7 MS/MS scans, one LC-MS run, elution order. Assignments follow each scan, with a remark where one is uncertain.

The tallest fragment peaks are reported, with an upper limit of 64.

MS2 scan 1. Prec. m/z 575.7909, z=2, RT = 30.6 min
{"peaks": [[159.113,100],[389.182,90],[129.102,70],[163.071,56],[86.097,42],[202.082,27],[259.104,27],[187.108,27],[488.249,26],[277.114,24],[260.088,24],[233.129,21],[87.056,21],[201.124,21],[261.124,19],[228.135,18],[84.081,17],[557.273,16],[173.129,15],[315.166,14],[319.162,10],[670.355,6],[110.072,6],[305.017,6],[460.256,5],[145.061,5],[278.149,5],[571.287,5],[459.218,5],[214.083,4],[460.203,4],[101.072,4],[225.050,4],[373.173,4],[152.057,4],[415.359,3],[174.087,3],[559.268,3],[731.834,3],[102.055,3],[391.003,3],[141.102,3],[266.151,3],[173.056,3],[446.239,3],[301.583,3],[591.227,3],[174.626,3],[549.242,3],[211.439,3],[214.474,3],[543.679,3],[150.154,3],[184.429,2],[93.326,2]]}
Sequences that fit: none found

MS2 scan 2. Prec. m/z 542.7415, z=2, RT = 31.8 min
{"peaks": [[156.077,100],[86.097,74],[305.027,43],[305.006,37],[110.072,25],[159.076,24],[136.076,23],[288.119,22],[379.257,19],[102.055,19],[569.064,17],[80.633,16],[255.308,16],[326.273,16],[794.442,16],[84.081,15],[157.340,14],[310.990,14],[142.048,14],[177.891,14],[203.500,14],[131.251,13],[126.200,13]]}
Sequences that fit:
1. TGELYAYMH - 0.40
Explained peaks: y1 +H (156.077), b2 +TG (159.076), b3 +E (288.119), L/I immonium (86.097), E immonium (102.055), H immonium (110.072), Y immonium (136.076)

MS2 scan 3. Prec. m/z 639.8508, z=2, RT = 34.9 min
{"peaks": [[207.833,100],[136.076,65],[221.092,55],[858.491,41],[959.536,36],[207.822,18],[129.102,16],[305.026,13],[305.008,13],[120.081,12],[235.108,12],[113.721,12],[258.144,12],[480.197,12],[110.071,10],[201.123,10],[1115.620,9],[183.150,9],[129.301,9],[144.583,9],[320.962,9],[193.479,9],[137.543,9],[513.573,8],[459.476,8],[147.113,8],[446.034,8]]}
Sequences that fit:
1. YGVTPDLLTTAK - 0.90
Theoretical neutral mass: 1277.6867 Da
Explained peaks: y1 +K (147.113), y8 (858.491), y9 +T (959.536), y11 +GV (1115.620), b2 +YG (221.092), y1-18 (129.102), y2-17 (201.123), internal GVT (258.144), Y immonium (136.076)

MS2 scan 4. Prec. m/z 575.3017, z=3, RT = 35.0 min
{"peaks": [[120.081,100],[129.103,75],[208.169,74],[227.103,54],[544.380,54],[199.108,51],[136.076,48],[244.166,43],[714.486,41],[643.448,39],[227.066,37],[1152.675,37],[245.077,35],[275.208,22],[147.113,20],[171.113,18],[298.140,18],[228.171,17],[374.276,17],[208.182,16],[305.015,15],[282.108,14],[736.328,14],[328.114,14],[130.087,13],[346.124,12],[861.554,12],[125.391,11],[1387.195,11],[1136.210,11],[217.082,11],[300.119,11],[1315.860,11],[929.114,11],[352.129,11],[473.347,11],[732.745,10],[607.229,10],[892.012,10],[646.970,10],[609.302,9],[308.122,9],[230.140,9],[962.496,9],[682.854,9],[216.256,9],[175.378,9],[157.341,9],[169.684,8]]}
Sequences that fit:
1. EDTPEAGYFAVAVVKK - 0.99
Theoretical neutral mass: 1722.8829 Da
Explained peaks: y1 +K (147.113), y2 +K (275.208), y3 +V (374.276), y4 +V (473.347), y5 +A (544.380), y6 +V (643.448), y7 +A (714.486), y8 +F (861.554), y11 +AGY (1152.675), b2 +ED (245.077), b3 +T (346.124), y1-18 (129.103), y1-17 (130.087), b2-18 (227.066), b3-18 (328.114), a2 (217.082), internal AV (171.113), internal TP (199.108), internal PE (227.103), internal VK (228.171), internal PEA (298.140), F immonium (120.081), Y immonium (136.076)

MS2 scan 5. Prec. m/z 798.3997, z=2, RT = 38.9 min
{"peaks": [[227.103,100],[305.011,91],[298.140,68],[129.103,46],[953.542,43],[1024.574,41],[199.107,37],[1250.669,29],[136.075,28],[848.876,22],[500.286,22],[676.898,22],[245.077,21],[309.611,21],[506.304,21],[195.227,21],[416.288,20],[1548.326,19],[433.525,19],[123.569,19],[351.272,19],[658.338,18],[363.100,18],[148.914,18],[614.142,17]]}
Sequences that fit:
1. EDTPEAGYFAVAVVK - 0.90
Theoretical neutral mass: 1594.7879 Da
Explained peaks: y4 (416.288), y9 (953.542), y10 +A (1024.574), y12 +PE (1250.669), b2 +ED (245.077), y1-18 (129.103), internal PEA (298.140), Y immonium (136.075)

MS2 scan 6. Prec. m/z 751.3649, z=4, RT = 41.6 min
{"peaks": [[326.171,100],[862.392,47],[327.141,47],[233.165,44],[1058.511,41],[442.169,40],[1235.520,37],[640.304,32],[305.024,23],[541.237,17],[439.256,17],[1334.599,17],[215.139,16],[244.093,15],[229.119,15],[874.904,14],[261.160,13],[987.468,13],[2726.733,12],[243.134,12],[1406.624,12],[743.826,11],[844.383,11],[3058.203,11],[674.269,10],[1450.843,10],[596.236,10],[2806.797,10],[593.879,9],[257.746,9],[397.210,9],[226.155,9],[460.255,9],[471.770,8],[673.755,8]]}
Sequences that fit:
1. FLAETDQGPVPVEITAVEDDHVVVDGNH - 0.90
Theoretical neutral mass: 3001.4305 Da
Explained peaks: y3 +GNH (327.141), y4 +D (442.169), y5 +V (541.237), y6 +V (640.304), y11 (1235.520), y12 +V (1334.599), y16(2+) (874.904), b2 +FL (261.160), b8 (862.392), b10 +PV (1058.511), b8-18 (844.383), a2 (233.165), internal IT (215.139), internal VE (229.119), internal EI (243.134), internal DQ (244.093), internal PVE (326.171), internal PVEI (439.256)

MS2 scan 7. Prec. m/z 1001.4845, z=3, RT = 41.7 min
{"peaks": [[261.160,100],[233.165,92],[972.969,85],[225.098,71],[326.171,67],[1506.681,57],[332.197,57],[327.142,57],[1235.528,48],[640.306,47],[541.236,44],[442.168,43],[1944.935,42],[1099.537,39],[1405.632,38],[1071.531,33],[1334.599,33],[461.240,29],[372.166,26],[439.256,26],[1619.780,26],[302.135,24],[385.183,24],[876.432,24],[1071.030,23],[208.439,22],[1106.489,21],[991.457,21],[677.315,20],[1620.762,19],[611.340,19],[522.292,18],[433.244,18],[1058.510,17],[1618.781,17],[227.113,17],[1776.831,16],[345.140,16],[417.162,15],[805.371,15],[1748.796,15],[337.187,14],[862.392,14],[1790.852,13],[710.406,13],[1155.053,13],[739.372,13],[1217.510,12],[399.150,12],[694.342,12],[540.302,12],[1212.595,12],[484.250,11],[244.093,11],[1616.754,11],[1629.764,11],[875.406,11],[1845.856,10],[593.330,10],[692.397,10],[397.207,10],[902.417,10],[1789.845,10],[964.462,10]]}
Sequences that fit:
1. FLAETDQGPVPVEITAVEDDHVVVDGNH - 0.99
Theoretical neutral mass: 3001.4305 Da
Explained peaks: y3 +GNH (327.142), y4 +D (442.168), y5 +V (541.236), y6 +V (640.306), y7 +V (739.372), y8 +H (876.432), y9 +D (991.457), y10 +D (1106.489), y11 +E (1235.528), y12 +V (1334.599), y13 +A (1405.632), y14 +T (1506.681), y15 +I (1619.780), y16 +E (1748.796), y18 +PV (1944.935), y18(2+) (972.969), y20(2+) +PV (1071.030), y21(2+) +G (1099.537), b2 +FL (261.160), b3 +A (332.197), b4 +E (461.240), b6 +TD (677.315), b7 +Q (805.371), b8 +G (862.392), b10 +PV (1058.510), y11-18 (1217.510), y18-17(2+) (964.462), y22-17(2+) (1155.053), a2 (233.165), a4 (433.244), internal DQ (244.093), internal AET (302.135), internal PVE (326.171), internal TDQ (345.140), internal AETD (417.162), internal PVEI (439.256), internal PVPVE (522.292), internal PVEIT (540.302), internal PVEITA (611.340), y20(2+)+i (1071.531)

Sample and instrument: Cleavage enzyme: trypsin. Acquisition: HCD on Q Exactive HF.